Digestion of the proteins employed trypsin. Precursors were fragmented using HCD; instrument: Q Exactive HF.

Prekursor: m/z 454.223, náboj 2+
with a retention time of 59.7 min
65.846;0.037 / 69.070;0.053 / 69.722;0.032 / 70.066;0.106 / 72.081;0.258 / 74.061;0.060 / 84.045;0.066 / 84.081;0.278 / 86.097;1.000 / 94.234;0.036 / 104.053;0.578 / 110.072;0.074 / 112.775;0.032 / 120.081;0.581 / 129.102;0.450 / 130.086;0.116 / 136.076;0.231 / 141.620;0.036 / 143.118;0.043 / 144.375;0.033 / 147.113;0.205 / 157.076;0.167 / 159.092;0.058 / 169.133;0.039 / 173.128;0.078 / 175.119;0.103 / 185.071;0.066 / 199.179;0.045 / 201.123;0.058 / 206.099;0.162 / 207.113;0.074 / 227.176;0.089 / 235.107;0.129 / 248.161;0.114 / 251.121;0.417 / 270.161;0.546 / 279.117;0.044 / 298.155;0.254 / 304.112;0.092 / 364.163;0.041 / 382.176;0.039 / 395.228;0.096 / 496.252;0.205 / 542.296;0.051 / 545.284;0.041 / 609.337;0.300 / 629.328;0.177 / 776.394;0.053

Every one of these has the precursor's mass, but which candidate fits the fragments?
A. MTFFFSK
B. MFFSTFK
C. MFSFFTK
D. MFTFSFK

It's C: MFSFFTK. Compare the matched b and y ions: 2 for A, 5 for B, 7 for C and 4 for D.

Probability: 99%
What each peak is: 74.061 = immonium T; 84.081 = immonium K-NH3; 104.053 = immonium M; 120.081 = immonium F; 129.102 = y1-H2O; 130.086 = y1-NH3; 147.113 = y1; 248.161 = y2; 251.121 = a2; 279.117 = b2; 364.163 = internal FSF-H2O; 382.176 = internal FSF; 395.228 = y3; 542.296 = y4; 629.328 = y5; 776.394 = y6